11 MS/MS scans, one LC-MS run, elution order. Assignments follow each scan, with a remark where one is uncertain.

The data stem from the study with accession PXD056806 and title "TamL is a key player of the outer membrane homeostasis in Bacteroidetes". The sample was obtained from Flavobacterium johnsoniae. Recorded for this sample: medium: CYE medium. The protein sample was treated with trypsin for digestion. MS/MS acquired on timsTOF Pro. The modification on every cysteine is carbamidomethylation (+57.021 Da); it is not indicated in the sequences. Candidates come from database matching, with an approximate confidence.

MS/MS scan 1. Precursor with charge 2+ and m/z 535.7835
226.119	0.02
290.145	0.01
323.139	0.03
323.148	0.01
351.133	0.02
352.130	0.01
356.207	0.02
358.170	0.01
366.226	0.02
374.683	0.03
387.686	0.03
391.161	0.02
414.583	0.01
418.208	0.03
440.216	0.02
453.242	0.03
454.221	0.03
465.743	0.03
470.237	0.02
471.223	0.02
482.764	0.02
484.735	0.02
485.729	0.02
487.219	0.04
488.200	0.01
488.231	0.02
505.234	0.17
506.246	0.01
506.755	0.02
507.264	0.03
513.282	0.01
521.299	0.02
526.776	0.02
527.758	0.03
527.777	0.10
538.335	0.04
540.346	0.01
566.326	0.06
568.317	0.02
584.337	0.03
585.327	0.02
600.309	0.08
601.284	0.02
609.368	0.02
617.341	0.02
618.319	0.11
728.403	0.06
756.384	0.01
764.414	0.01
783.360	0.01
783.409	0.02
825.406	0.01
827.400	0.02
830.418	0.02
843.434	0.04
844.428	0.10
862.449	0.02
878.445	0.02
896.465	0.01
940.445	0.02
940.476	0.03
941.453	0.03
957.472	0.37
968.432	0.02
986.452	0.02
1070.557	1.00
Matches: no peptide assigned
Precursor neutral mass: 1069.552 Da

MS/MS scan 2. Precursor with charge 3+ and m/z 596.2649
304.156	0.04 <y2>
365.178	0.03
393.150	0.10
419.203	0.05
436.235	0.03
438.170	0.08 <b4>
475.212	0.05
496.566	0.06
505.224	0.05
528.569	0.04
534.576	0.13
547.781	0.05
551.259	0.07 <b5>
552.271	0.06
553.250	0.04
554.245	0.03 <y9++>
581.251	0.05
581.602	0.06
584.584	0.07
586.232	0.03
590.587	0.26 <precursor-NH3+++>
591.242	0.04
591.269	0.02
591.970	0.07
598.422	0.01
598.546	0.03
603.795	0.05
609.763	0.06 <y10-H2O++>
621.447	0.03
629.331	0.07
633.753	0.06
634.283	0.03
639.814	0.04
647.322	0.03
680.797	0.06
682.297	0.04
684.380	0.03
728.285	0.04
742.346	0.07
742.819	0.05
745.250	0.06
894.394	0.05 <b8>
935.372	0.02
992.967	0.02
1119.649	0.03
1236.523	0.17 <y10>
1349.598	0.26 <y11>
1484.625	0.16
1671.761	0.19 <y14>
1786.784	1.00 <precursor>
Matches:
* N[+0.9840]ANHIEVDCSARDER [35%]
* NAN[+0.9840]HIEVDCSARDER [30%]
The fragments leave the site open.
Precursor neutral mass: 1785.773 Da

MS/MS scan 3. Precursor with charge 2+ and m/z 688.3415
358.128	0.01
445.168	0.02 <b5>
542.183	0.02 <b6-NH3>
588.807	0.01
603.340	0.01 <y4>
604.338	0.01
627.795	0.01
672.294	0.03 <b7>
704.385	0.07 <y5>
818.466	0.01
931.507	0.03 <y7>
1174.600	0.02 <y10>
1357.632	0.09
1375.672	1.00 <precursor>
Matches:
* NSGGENITWNRK [90%]
Precursor error: +3.2 ppm; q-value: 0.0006; Species: Flavobacterium johnsoniae; Precursor neutral mass: 1374.668 Da

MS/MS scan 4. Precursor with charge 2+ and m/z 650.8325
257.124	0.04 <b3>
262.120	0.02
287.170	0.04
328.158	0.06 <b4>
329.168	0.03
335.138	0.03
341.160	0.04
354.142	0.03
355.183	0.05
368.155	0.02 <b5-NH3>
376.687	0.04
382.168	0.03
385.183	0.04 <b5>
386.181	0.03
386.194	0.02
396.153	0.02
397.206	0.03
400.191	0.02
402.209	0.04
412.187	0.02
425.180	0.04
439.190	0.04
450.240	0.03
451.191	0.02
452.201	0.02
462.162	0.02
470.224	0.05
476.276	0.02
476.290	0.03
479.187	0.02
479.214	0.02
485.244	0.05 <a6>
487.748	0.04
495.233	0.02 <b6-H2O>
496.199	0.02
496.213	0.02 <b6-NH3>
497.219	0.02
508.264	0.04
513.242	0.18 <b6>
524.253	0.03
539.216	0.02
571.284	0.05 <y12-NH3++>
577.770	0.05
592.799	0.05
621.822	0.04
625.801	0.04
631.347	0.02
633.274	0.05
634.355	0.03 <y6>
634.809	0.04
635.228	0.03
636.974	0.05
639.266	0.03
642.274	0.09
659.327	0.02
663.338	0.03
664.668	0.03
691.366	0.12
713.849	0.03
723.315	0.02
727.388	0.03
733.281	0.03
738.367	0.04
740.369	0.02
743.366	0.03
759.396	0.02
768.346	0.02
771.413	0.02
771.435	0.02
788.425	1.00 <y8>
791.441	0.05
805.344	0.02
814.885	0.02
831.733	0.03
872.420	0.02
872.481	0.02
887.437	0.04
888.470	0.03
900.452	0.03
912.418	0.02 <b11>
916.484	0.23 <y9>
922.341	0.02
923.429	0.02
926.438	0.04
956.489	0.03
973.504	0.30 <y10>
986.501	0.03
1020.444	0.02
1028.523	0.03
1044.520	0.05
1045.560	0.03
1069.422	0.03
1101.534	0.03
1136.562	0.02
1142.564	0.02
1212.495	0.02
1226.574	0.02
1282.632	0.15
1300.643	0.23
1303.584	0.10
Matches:
* AANAGQPGSASTIR [99%]
Precursor error: -2.1 ppm; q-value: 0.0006; Species: Flavobacterium johnsoniae; Precursor neutral mass: 1299.650 Da

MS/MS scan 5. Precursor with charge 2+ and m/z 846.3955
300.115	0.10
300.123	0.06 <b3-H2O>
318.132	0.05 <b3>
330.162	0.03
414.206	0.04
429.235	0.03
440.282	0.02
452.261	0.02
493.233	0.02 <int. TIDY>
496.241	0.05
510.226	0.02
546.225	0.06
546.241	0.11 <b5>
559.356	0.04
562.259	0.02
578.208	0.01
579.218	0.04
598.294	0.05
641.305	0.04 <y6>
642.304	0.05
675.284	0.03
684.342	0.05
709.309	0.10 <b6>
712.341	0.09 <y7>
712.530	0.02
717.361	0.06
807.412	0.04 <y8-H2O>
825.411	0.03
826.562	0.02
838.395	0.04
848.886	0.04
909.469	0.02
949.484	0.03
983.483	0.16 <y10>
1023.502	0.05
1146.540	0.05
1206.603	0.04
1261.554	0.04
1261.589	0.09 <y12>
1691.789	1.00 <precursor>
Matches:
* SETIDYGTIAHNADGK [90%]
Precursor error: -2.0 ppm; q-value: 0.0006; Species: Flavobacterium johnsoniae; Precursor neutral mass: 1690.776 Da

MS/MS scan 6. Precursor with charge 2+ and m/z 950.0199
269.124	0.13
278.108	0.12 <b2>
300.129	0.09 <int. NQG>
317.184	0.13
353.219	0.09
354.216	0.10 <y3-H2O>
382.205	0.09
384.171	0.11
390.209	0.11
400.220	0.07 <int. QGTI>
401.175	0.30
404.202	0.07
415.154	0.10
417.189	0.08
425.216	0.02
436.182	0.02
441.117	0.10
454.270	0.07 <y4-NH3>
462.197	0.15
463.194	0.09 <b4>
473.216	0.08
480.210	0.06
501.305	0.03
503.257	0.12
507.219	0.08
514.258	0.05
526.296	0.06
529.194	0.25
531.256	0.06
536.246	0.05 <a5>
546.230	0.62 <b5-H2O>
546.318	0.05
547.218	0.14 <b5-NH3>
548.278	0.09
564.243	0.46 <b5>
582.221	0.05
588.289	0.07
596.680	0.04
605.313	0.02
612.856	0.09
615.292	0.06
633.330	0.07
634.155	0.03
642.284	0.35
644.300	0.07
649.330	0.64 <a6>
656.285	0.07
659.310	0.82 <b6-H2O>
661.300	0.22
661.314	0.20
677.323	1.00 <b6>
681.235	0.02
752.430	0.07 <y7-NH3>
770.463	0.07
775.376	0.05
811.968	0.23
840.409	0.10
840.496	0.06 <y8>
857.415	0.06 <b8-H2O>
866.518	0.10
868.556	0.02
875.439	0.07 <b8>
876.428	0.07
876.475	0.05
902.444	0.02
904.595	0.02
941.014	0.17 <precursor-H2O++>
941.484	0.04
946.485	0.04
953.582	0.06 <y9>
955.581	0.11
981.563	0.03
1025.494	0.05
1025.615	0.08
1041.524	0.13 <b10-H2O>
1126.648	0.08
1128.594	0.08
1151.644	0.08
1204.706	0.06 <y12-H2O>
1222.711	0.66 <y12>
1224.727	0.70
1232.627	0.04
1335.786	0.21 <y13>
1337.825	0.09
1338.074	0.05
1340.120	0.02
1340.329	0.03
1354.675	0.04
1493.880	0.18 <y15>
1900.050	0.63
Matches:
* YNQGTIPTAIAINAVQPK [90%]
Precursor error: -0.5 ppm; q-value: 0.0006; Species: Flavobacterium johnsoniae; Precursor neutral mass: 1898.025 Da

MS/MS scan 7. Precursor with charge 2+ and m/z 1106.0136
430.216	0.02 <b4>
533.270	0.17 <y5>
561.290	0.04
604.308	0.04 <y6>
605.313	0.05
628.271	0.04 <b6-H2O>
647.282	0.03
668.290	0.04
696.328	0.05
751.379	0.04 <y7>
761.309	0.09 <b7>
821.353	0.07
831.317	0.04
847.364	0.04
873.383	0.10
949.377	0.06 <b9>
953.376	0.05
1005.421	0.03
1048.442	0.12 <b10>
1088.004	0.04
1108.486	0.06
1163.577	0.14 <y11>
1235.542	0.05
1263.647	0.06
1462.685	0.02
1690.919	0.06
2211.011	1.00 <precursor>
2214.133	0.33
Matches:
* AMNLTDDGMVGQQVFAGEATR [90%]
Precursor error: +1.4 ppm; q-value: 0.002; Species: Flavobacterium johnsoniae; Precursor neutral mass: 2210.013 Da

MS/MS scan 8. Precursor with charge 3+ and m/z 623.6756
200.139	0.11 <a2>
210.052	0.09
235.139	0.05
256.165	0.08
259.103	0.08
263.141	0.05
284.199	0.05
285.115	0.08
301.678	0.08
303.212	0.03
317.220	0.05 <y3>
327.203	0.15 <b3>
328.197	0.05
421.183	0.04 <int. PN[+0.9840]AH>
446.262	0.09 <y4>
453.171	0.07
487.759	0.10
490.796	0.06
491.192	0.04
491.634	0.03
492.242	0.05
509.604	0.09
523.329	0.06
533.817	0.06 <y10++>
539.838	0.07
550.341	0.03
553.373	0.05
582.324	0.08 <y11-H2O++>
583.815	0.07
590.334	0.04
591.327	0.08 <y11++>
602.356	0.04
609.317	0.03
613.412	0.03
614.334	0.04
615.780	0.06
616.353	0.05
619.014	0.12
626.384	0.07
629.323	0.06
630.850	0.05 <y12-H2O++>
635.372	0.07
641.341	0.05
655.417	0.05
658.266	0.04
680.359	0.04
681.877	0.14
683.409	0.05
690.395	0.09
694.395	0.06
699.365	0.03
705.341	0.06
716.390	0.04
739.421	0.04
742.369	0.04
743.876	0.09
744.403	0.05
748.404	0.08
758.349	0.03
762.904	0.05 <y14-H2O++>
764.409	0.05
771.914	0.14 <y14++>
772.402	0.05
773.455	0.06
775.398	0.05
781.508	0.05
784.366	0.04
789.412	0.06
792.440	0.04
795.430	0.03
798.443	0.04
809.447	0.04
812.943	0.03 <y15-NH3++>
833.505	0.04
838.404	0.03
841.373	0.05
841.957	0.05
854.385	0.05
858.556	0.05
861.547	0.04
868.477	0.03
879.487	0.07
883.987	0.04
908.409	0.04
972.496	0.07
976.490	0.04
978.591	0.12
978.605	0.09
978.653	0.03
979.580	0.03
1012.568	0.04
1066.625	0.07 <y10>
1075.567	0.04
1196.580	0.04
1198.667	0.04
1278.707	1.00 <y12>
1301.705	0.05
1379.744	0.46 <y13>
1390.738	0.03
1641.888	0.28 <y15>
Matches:
* NLVYTPN[+0.9840]AHTVVIELGK [98%]
Precursor error: +0.3 ppm; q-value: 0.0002; Species: Flavobacterium johnsoniae; Precursor neutral mass: 1868.005 Da

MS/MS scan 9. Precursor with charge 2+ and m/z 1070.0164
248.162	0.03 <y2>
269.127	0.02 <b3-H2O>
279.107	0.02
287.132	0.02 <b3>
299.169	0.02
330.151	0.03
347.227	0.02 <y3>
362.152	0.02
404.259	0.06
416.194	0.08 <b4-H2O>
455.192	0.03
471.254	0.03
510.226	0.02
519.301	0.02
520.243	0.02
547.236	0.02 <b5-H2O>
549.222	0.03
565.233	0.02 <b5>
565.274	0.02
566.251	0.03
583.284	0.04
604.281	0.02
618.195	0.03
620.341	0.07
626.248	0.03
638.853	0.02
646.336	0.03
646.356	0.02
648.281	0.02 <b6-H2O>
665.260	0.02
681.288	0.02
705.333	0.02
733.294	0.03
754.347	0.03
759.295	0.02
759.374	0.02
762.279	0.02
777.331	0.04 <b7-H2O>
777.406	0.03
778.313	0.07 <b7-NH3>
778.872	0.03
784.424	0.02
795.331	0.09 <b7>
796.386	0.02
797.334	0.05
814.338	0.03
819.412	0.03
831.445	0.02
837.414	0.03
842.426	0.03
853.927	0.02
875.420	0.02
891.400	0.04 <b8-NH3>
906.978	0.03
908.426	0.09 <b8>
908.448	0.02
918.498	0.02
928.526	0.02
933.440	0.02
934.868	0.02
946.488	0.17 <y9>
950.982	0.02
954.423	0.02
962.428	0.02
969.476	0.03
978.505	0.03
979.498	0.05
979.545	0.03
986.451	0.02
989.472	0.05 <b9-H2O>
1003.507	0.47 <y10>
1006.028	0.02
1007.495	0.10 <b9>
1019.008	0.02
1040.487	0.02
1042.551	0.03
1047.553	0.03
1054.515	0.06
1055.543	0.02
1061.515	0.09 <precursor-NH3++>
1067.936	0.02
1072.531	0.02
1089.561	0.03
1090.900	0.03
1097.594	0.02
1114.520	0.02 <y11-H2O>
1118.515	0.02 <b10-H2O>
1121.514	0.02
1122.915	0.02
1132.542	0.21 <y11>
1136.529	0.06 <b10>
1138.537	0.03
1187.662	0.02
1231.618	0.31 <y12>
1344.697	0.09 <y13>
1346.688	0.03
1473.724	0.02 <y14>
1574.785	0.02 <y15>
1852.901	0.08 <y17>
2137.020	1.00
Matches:
* NATFMTEIVEGPETTNGVTK [99%]
Precursor error: -0.9 ppm; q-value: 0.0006; Species: Flavobacterium johnsoniae; Precursor neutral mass: 2138.018 Da

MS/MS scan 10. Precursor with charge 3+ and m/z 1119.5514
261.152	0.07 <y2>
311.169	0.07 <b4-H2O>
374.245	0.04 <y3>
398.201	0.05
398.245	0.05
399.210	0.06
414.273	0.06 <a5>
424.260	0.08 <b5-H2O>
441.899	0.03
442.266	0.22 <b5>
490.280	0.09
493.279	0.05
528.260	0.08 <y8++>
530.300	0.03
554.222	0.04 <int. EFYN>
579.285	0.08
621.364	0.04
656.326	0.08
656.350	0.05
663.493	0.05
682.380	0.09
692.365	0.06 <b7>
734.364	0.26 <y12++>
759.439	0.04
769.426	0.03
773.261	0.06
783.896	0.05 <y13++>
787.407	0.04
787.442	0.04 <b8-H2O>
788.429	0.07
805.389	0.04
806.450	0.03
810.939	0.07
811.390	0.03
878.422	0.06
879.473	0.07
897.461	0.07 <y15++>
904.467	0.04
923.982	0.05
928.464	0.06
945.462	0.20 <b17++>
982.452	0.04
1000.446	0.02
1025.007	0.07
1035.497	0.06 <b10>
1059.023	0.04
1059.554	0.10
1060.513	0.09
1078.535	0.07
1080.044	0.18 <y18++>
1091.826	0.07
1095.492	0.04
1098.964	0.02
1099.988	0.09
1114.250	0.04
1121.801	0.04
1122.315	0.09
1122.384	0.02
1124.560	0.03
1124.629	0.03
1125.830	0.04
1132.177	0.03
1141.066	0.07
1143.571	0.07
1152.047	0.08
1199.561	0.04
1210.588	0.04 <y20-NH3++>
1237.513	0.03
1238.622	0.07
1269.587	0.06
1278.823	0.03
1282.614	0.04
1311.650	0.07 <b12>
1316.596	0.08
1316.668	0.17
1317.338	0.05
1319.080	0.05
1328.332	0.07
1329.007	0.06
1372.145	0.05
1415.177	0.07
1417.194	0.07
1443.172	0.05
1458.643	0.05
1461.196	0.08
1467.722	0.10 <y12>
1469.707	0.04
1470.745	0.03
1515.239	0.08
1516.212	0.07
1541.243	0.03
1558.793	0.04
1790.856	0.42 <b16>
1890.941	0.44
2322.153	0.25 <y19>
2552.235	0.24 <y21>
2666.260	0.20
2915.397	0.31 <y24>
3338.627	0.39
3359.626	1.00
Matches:
* AGLSLSYLDDYLN[+0.9840]HNIVPESVQEFYNLNK [50%]
* AGLSLSYLDDYLNHN[+0.9840]IVPESVQEFYNLNK [40%]
The fragments leave the site open.
Precursor neutral mass: 3355.632 Da

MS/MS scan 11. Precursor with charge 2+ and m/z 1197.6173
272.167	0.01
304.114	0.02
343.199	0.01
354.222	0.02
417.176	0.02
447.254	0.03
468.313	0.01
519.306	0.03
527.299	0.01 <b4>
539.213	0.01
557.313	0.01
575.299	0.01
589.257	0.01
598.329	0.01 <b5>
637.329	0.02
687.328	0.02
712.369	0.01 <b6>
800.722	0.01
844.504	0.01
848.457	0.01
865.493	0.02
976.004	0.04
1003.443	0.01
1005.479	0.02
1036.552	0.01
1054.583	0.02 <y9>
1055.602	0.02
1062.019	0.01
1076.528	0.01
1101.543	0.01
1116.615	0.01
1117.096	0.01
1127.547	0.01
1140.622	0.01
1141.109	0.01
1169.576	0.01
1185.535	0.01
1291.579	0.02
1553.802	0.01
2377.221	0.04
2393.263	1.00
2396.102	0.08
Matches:
* INWIANEYFSTPEEALNIIR at M+1 [60%]
Precursor neutral mass: 2393.220 Da (M+1 peak)